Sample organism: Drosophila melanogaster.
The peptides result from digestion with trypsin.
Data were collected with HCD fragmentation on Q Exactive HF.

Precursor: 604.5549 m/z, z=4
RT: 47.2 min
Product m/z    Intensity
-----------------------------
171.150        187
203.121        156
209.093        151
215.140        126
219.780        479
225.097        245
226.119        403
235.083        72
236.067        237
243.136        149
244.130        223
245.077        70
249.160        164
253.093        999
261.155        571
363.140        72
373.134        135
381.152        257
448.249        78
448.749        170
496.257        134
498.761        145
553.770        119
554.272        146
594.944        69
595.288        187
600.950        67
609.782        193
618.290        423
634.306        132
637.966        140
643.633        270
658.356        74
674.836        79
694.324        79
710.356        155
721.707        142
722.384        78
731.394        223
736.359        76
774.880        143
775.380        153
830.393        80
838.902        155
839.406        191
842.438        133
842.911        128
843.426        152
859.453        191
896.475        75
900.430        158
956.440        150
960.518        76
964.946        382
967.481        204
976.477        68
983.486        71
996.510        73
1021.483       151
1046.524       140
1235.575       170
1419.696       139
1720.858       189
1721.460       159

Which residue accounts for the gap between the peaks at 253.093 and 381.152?
A gap of 128.059 fits glutamine (Q), residue mass 128.059.

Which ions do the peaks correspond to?
253.093 b2, 261.155 y2, 618.290 b10 2+, 964.946 b16 2+, 643.633 b16 3+, 381.152 b3, 225.097 a2, 244.130 y2-NH3, 731.394 y6, 609.782 b10-NH3 2+, 859.453 y7, 1235.575 b10, 900.430 b15 2+, 710.356 b12 2+, 1021.483 b17 2+, 956.440 b16-NH3 2+, 243.136 int(EI), 554.272 b9 2+ isotope, 498.761 y8 2+, 721.707 y18 3+, 1419.696 b12, 373.134 int(QDE), 496.257 b8 2+, 842.911 b14 2+, 215.140 int(EI-CO), 553.770 b9 2+, 674.836 b11 2+, 996.510 y8, 235.083 b2-H2O, 363.140 b3-H2O, 245.077 int(DE)

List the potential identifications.
  DHQIRNLNDEIAHQDELINK | 99%

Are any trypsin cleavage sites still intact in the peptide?
Cleavage was missed after R5, for a total of 1.

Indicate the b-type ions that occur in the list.
b2, b3, b8, b9, b10, b11, b12, b14, b15, b16 and b17.